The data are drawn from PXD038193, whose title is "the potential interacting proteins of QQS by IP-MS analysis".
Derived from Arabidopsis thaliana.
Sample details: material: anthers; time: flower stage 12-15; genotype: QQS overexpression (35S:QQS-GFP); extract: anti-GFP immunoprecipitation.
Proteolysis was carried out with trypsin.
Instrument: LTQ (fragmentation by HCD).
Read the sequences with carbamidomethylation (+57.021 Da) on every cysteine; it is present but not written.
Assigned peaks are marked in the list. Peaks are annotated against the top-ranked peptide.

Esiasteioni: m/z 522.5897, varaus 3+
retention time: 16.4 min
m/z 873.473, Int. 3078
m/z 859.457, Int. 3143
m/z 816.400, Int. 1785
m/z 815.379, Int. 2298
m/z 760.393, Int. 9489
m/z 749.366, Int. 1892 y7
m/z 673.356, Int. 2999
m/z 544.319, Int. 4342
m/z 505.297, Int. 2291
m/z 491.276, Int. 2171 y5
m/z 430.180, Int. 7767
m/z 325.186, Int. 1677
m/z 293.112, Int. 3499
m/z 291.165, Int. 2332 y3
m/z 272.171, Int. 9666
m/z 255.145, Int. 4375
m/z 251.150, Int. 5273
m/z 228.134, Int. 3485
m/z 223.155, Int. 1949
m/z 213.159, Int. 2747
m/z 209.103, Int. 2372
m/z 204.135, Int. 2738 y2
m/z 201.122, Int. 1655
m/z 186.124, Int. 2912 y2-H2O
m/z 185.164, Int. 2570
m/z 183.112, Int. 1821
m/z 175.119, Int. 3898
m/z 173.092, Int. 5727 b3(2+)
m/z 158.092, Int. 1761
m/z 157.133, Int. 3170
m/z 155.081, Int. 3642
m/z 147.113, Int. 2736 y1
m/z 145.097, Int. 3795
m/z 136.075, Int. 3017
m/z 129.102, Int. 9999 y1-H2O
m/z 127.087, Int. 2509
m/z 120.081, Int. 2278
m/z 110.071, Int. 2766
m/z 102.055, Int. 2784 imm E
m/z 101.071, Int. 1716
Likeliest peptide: TKDELTEEESLSGK
Certainty: strong
Modifications: none; Theoretical neutral mass: 1564.7468 Da; Mass error: +0.3 ppm; Intensity explained: 24%; Residues the ladder does not order: T1-D3, E4-E7, S10-L11